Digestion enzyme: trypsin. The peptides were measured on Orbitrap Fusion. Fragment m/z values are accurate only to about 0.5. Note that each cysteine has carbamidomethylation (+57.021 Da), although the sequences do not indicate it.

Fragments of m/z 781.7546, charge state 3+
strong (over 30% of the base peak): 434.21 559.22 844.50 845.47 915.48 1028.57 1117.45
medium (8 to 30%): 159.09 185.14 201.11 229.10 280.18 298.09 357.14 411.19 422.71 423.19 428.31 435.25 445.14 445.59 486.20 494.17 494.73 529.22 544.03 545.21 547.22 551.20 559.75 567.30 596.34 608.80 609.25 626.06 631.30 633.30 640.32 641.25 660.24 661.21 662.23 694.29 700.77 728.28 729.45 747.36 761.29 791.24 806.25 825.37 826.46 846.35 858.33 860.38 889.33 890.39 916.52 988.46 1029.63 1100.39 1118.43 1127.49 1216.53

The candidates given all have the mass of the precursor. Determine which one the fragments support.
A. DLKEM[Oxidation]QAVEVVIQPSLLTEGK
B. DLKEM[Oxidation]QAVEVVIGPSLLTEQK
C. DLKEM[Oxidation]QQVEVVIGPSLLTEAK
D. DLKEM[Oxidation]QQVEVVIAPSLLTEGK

D = DLKEM[Oxidation]QQVEVVIAPSLLTEGK. Matching the b and y ions to the spectrum gives 11 for A, 6 for B, 18 for C and 23 for D.

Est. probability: 0.99
Assigned peaks: 201.11 a2, 229.10 b2, 357.14 b3, 422.71 y8(2+), 434.21 y4, 435.25 y4 iso1, 445.14 b7(2+), 486.20 b4, 494.73 b8(2+), 529.22 y5-H2O, 547.22 y5, 559.22 b9(2+), 608.80 b10(2+), 633.30 b5, 660.24 y6, 747.36 y7, 761.29 b6, 826.46 y8-H2O, 844.50 y8, 845.47 y8 iso1, 889.33 b7, 890.39 b7 iso1, 915.48 y9, 916.52 y9 iso1, 988.46 b8, 1028.57 y10, 1029.63 y10 iso1, 1117.45 b9, 1118.43 b9 iso1, 1127.49 y11, 1216.53 b10